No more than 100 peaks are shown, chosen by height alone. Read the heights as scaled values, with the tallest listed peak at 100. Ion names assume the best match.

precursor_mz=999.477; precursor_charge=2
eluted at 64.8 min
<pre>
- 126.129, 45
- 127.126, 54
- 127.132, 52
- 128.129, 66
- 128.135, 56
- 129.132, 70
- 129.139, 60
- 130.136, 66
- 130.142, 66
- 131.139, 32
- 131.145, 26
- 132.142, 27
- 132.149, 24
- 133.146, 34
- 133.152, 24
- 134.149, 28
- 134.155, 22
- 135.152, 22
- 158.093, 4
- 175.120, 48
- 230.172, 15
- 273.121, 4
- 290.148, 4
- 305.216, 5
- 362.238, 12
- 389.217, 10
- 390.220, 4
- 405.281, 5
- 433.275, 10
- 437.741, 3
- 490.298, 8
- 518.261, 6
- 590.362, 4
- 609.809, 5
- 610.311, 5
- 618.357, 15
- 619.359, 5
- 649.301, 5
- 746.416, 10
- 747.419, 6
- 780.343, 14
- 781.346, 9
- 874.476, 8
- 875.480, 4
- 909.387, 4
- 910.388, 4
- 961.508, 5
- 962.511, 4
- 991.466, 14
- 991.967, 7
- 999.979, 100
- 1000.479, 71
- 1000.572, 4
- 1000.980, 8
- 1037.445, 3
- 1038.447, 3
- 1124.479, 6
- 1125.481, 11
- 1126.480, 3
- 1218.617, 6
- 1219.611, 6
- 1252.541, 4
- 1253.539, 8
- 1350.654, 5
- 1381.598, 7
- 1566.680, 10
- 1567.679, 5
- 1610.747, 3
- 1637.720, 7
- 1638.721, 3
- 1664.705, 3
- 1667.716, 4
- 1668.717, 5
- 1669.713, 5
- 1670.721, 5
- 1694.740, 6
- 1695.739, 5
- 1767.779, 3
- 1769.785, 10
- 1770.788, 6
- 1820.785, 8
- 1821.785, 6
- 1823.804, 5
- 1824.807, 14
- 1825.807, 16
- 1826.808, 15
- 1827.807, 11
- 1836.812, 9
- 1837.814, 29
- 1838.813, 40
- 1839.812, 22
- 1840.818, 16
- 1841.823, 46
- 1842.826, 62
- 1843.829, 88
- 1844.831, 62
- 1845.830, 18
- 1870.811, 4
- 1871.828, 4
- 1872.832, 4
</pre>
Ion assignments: {"175.120": "y1 +R", "290.148": "y2 +D", "389.217": "y3 +V", "518.261": "y4 +E", "649.301": "y5 +M", "780.343": "y6 +M", "909.387": "y7 +E", "1037.445": "y8 +Q", "1124.479": "y9 +S", "1252.541": "y10 +Q", "362.238": "b1 +(tmtpro)-G", "433.275": "b2 +A", "490.298": "b3 +G", "618.357": "b4 +Q", "746.416": "b5 +Q", "874.476": "b6 +Q", "961.508": "b7 +S", "1218.617": "b9 +QE", "158.093": "y1-NH3", "273.121": "y2-NH3", "405.281": "a2", "590.362": "a4", "305.216": "tag ion", "126.129": "reporter", "127.126": "reporter", "127.132": "reporter", "128.129": "reporter", "128.135": "reporter", "129.132": "reporter", "129.139": "reporter", "130.136": "reporter", "130.142": "reporter", "131.139": "reporter", "131.145": "reporter", "132.142": "reporter", "132.149": "reporter", "133.146": "reporter", "133.152": "reporter", "134.149": "reporter", "134.155": "reporter", "135.152": "reporter", "390.220": "y3 isotope", "619.359": "b4 isotope", "747.419": "b5 isotope", "781.346": "y6 isotope", "875.480": "b6 isotope", "962.511": "b7 isotope", "1038.447": "y8 isotope", "1219.611": "b9 isotope"}
Call: (tmtpro)-GAGQQQSQEMMEVDR [0.99]
Formula: C73[13C]7H133N23[15N]2O30S2 | Theoretical neutral mass: 1996.9267 Da | Share of listed intensity explained: 55% | Backbone bonds with an ion: 14 of 14 | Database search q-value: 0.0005 | Protein match: Protein phosphatase 1 regulatory subunit 7 (Ppp1r7, Q3UM45) | Residues: 6-20 | Taxon: Mus musculus | Residues the ladder does not order: none

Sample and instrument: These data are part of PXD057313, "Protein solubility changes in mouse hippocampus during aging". The sample material stems from Mus musculus. Experimental condition: run type: fraction series; material: hippocampus; fraction: 15. The peptides result from digestion with trypsin. Spectra were recorded on Orbitrap Exploris 480 using HCD fragmentation.